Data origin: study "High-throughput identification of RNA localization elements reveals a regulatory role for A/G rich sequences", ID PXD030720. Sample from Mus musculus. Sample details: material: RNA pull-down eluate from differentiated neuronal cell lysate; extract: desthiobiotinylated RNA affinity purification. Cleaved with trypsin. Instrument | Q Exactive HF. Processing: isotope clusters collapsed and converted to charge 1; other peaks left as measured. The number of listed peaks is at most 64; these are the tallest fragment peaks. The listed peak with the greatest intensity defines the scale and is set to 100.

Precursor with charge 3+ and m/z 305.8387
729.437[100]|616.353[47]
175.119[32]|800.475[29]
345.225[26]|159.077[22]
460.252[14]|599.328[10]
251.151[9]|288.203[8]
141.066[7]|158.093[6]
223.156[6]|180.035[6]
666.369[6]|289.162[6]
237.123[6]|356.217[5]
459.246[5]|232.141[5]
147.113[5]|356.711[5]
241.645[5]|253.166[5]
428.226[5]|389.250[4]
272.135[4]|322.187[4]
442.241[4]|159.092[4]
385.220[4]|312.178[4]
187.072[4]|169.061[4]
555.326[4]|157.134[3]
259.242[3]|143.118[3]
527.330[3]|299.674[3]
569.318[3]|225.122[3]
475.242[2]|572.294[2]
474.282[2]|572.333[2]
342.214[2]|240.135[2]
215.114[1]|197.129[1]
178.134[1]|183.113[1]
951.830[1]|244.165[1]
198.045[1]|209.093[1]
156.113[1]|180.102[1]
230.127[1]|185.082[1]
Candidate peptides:
* DAIRDGLR, low
* DALRDGLR, low
These differ only by I and L, which have the same mass.
Explained peaks for the first candidate:
y1 +R 175.119
y2 +L 288.203
y3 +G 345.225
y4 +D 460.252
y5 +R 616.353
y6 +I 729.437
y7 +A 800.475
b2 +DA 187.072
y1-NH3 158.093
y4-H2O 442.241
y5-NH3 599.328
y5-H2O++ 299.674
y6-H2O++ 356.217
y6-NH3++ 356.711
b2-H2O 169.061
a2 159.077
internal RD 272.135
internal IRD 385.220